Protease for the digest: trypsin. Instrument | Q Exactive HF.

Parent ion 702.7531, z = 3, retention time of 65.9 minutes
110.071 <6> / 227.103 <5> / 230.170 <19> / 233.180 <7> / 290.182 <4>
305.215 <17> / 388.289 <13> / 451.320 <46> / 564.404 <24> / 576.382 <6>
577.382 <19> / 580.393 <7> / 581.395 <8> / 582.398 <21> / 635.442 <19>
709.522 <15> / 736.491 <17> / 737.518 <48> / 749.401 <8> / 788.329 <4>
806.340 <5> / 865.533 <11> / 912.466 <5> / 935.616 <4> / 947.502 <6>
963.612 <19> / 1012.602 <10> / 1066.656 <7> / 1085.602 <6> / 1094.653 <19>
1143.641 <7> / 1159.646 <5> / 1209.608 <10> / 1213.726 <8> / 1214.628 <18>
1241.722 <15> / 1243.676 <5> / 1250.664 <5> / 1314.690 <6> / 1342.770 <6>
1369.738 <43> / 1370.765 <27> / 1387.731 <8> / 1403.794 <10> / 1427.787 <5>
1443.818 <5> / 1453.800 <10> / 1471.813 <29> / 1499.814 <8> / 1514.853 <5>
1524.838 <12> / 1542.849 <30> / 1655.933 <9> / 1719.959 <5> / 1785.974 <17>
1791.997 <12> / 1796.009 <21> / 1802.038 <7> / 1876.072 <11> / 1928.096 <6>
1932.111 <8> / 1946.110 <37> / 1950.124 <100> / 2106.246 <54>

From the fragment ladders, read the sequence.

The uncharged mass of the precursor at m/z 702.7531 (3+) is 2105.237 Da.

y series, C-terminal end first, starting from the mass of water plus a proton (19.018):
y1 451.320: +432.302 = K(+304.21)
y2 564.404: +113.084 = L/I
y3 635.442: +71.038 = A
y4 736.491: +101.049 = T
y5 865.533: +129.042 = E
y6 1012.602: +147.069 = F
y7 1143.641: +131.039 = M
y9 1369.738: +226.097 = a mass that would fit E + P
Subtracting the last y ion from MH+: 736.51 = K(+304.21) with the terminal +304.21

Start at 1.007 (a proton) and follow the b series from the N-terminus:
b1 737.518: +736.511 = K(+304.21) with the terminal +304.21
b3 963.612: +226.094 = a mass that would fit E + P
b4 1094.653: +131.041 = M
b5 1241.722: +147.069 = F
b6 1370.765: +129.043 = E
b7 1471.813: +101.048 = T
b8 1542.849: +71.036 = A
b9 1655.933: +113.084 = L/I
The whole peptide (MH+ - H2O) lies 432.30 above the last b ion, matching K(+304.21)

So far the sequence reads [TMTpro]-K[TMTpro]<gap 226.094>MFETALK[TMTpro], with masses in place of the unread parts. Leu and Ile weigh the same, so both are written L.

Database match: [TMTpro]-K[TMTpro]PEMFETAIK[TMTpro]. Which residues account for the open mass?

226.094 = PE (calculated 226.095)
Its calculated mass is 2105.238 Da, and the precursor gives 2105.237.

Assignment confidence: 99%
Ions assigned:
ion	m/z
internal PE	227.103
cleaved tag	305.215
y1	451.320
y2	564.404
y3	635.442
a1	709.522
y4	736.491
b1	737.518
y5	865.533
a3	935.616
b3	963.612
y6	1012.602
a4	1066.656
b4	1094.653
y7	1143.641
a5	1213.726
b5	1241.722
a6	1342.770
y9	1369.738
b6	1370.765
a7	1443.818
b7-H2O	1453.800
b7	1471.813
a8	1514.853
b8-H2O	1524.838
b8	1542.849
b9	1655.933
prec	2106.246